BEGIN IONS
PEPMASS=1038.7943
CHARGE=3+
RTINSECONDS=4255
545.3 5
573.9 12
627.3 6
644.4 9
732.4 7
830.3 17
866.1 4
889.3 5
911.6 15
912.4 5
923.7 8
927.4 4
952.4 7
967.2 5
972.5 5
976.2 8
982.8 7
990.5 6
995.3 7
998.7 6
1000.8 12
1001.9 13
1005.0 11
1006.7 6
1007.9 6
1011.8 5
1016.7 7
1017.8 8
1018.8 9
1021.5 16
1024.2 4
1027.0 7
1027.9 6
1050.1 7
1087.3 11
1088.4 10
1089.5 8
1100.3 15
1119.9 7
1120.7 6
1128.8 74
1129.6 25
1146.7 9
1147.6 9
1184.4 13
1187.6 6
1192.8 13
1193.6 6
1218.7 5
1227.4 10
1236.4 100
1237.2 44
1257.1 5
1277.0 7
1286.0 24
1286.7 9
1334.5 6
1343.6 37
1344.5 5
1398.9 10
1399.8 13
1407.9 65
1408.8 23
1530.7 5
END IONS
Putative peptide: NWEDVSQGTFEYGQDLVGGGKDQDNEAR
Conf.: secure
Mods: none
Molecular formula: C131H192N38O51
Monoisotopic mass: 3113.3599 Da
Share of listed intensity explained: 50%
Bond coverage: 11 of 27
Measured neutral mass: 3113.361 Da
Stretches of unproven order: T9-E11, Y12-V17, G18-D22, Q23-R28
What each peak is:
573.9: y(11)^2
627.3: b(5)-NH3
644.4: b(5)
732.4: y(6)
830.3: y(16)^2 or y(7)-NH3
911.6: y(17)^2
976.2: y(18)^2 or b(17)-H2O^2
1000.8: y(27)^3
1100.3: y(20)^2
1128.8: y(21)^2
1146.7: y(11)
1192.8: y(22)^2
1236.4: y(23)^2
1286.0: y(24)^2
1343.6: y(25)^2
1407.9: y(26)^2

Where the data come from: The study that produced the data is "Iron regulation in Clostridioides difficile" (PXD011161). Species: Clostridioides difficile 050-P50-2011. The sample: material: cells (cytoplasmic proteome); genotype: wild type; treatment: low iron; dose: 0.2 µM iron; time: exponential growth phase; medium: Clostridium difficile minimal medium (CDMM). Cleavage enzyme: trypsin. Measured on LTQ Orbitrap Elite (CID). The fragment scans are low resolution (about ±0.5 m/z).